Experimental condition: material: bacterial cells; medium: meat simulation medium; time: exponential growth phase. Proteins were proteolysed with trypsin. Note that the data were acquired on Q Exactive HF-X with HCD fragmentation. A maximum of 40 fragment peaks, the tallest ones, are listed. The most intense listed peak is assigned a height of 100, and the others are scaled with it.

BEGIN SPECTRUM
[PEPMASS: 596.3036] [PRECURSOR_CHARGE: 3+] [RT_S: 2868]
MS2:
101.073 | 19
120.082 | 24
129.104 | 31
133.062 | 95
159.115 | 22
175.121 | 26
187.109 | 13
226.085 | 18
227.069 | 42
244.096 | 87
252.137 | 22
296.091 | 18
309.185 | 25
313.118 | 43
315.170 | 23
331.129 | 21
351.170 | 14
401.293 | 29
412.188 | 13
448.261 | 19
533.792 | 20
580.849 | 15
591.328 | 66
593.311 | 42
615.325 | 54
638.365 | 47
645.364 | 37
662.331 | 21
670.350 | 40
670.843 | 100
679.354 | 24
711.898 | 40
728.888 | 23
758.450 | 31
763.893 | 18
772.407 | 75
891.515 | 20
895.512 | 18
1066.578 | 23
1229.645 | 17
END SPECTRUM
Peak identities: 175.121 y1, 401.293 y3, 645.364 y5, 758.450 y6, 895.512 y7, 448.261 y7^2, 1066.578 y9, 533.792 y9^2, 1229.645 y10, 615.325 y10^2, 679.354 y11^2, 728.888 y12^2, 772.407 y13^2, 244.096 b2, 331.129 b3, 670.350 y11-H2O^2, 670.843 y11-NH3^2, 763.893 y13-NH3^2, 226.085 b2-H2O, 227.069 b2-NH3, 313.118 b3-H2O, 412.188 b4-H2O, 159.115 internal-SV-CO, 187.109 internal-SV, 315.170 internal-QSV, 101.073 imm(Q)
Candidate sequences:
1) DQSVQYGNHIEDLIR - firm
PTMs: none
Formula: C76H119N23O27
Calculated mass: 1785.8646 Da
Share of listed intensity explained: 64%
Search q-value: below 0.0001
Precursor neutral mass: 1785.889 Da